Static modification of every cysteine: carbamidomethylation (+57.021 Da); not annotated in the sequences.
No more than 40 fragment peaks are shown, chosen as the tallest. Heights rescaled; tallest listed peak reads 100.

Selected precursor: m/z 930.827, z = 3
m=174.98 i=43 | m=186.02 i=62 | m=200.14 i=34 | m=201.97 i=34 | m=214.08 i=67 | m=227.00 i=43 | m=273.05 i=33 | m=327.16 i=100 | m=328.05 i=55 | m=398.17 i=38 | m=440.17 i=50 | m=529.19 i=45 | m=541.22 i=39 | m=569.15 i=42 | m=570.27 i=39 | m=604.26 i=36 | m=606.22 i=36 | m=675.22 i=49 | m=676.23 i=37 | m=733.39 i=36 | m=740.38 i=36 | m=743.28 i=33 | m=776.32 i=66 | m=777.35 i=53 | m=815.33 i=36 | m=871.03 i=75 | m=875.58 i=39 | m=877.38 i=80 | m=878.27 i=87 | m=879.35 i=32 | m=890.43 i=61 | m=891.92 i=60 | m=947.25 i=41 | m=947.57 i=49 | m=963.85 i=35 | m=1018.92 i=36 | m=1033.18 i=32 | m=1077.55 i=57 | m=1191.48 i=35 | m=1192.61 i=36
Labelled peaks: y5 (604.26); y6 (675.22); y7 (776.32); y8 (877.38); y10 (1077.55); y11 (1191.48); b2 (214.08); b3 (327.16); b4 (440.17); b5 (541.22); b7 (740.38); b17-H2O(2+) (891.92); a2 (186.02)
Possible sequences: {"NVLLTQAQGVFNSNLNSITTANLTEK": "90%"}
PTMs: none
Formula: C120H200N34O42
Explained intensity: 39%
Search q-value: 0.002
Source protein: Type III restriction enzyme, res subunit (Tery_2422, Q112D5)
Stretches of unproven order: N1-V2, Q6-A7, Q8-L15, S17-I18, N22-K26

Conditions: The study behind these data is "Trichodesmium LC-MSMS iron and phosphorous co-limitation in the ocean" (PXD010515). The sample derives from Trichodesmium erythraeum IMS101. Experimental condition: strain: IMS101. Proteins were subjected to digestion with trypsin. Note that the instrument was Orbitrap Fusion. Fragment tolerance: 0.5 m/z.